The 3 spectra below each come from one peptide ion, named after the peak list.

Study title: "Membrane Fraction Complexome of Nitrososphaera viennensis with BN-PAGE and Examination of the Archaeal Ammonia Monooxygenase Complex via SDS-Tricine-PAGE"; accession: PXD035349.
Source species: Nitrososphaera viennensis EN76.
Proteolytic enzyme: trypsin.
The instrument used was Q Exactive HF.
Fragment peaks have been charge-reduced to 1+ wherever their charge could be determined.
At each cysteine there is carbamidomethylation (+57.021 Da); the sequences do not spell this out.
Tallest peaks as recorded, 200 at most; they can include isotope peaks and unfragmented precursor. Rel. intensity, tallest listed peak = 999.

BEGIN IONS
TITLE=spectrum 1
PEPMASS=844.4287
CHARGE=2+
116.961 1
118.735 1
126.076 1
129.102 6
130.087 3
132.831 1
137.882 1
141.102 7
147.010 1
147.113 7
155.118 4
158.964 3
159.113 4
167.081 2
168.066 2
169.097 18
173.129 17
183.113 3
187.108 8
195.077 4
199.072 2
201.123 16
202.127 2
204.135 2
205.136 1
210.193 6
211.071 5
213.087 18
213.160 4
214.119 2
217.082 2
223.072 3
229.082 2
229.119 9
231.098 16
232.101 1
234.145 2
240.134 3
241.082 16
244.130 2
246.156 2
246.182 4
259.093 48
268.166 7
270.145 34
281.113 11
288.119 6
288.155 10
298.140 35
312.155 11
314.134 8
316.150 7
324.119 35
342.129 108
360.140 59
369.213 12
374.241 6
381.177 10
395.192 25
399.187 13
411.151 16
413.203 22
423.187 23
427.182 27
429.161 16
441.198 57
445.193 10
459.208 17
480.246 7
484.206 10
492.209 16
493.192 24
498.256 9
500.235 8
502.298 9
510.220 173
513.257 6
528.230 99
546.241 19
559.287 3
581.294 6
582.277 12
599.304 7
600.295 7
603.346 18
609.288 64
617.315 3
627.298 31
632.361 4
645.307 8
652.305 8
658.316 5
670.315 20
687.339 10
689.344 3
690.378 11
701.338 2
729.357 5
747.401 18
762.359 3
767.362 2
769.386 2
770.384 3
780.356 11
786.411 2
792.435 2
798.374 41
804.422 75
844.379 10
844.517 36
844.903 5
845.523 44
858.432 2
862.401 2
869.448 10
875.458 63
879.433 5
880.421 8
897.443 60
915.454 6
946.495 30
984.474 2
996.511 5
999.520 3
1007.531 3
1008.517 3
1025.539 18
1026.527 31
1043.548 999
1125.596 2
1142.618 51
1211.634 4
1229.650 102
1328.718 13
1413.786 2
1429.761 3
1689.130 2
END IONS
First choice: EETVSVPAAGGSTQQVK
Confidence in the match: 99%
Ions assigned: [(129.10, "y1-H2O"), (130.09, "y1-NH3"), (141.10, "PA-CO internal"), (147.11, "y1"), (159.11, "VS-CO internal"), (169.10, "PA internal"), (173.13, "TV-CO internal"), (183.11, "TV-H2O internal"), (187.11, "VS internal"), (201.12, "TV internal"), (202.13, "TV internal isotope"), (231.10, "a2"), (232.10, "a2 isotope"), (240.13, "PAA internal"), (241.08, "b2-H2O"), (246.18, "y2"), (259.09, "b2"), (268.17, "VPA internal"), (270.15, "TVS-H2O internal"), (288.16, "TVS internal"), (342.13, "b3-H2O"), (360.14, "b3"), (374.24, "y3"), (441.20, "b4-H2O"), (459.21, "b4"), (502.30, "y4"), (528.23, "b5-H2O"), (546.24, "b5"), (603.35, "y5"), (617.32, "a6"), (627.30, "b6-H2O"), (645.31, "b6"), (690.38, "y6"), (747.40, "y7"), (786.41, "y8-H2O"), (804.42, "y8"), (858.43, "y9-NH3"), (875.46, "y9"), (946.50, "y10"), (1025.54, "y11-H2O"), (1026.53, "y11-NH3"), (1043.55, "y11"), (1125.60, "y12-NH3"), (1142.62, "y12"), (1211.63, "y13-H2O"), (1229.65, "y13"), (1328.72, "y14"), (1429.76, "y15")]

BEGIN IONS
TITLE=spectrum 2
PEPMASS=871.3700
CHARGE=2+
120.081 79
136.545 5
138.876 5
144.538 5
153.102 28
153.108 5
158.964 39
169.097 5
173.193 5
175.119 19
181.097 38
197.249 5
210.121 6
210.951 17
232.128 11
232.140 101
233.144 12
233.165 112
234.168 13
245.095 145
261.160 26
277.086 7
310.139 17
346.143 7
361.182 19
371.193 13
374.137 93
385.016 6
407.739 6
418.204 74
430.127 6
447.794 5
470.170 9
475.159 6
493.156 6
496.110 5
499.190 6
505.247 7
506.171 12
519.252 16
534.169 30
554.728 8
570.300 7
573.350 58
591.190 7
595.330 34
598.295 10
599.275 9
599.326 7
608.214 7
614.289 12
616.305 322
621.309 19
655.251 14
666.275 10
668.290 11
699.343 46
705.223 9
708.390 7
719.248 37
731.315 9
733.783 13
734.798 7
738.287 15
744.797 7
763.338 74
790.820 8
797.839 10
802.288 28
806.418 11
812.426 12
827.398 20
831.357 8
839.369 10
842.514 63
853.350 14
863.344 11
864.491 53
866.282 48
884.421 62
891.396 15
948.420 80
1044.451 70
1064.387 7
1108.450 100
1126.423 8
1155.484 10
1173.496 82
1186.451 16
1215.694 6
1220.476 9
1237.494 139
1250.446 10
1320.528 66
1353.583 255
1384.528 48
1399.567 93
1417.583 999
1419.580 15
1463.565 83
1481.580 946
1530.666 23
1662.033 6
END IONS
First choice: FLPM[Oxidation]ECGQM[Oxidation]PTGEGR
Confidence in the match: 99%
Ions assigned: [(120.08, "F immonium"), (175.12, "y1"), (232.14, "y2"), (233.14, "y2 isotope"), (233.17, "a2"), (234.17, "a2 isotope"), (245.10, "PM[Oxidation] internal"), (261.16, "b2"), (277.09, "M[Oxidation]E internal"), (346.14, "M[Oxidation]PT internal"), (361.18, "y3"), (374.14, "PM[Oxidation]E internal"), (418.20, "y4"), (475.16, "ECGQ internal"), (493.16, "CGQM[Oxidation] internal"), (505.25, "b4"), (519.25, "y5"), (534.17, "PM[Oxidation]EC internal"), (554.73, "y10(2+)"), (591.19, "PM[Oxidation]ECG internal"), (598.30, "y6-H2O"), (599.28, "y6-NH3"), (616.31, "y6"), (699.34, "y7-CH4SO"), (719.25, "PM[Oxidation]ECGQ internal"), (763.34, "y7"), (797.84, "y14(2+)"), (827.40, "y8-CH4SO"), (839.37, "precursor-CH4SO(2+)"), (884.42, "y9-CH4SO"), (891.40, "y8"), (948.42, "y9"), (1044.45, "y10-CH4SO"), (1108.45, "y10"), (1173.50, "y11-CH4SO"), (1220.48, "y11-NH3"), (1237.49, "y11"), (1320.53, "y12-CH4SO"), (1384.53, "y12"), (1417.58, "y13-CH4SO"), (1463.57, "y13-H2O"), (1481.58, "y13"), (1530.67, "y14-CH4SO")]

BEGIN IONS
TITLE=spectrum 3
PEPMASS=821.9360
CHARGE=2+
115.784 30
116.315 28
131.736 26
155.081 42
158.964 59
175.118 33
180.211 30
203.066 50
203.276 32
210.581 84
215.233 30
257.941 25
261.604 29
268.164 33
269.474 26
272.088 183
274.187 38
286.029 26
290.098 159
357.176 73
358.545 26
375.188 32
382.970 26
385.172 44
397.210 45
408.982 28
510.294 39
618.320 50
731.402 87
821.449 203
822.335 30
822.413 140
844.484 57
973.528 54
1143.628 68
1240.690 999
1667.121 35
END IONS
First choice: SDSIPGLEILTNEVR
Confidence in the match: 99%
Ions assigned: [(155.08, "PG internal"), (175.12, "y1"), (203.07, "b2"), (268.16, "IPG internal"), (272.09, "b3-H2O"), (274.19, "y2"), (290.10, "b3"), (385.17, "b4-H2O"), (397.21, "PGLE internal"), (510.29, "PGLEI internal"), (618.32, "y5"), (731.40, "y6"), (844.48, "y7"), (973.53, "y8"), (1143.63, "y10"), (1240.69, "y11")]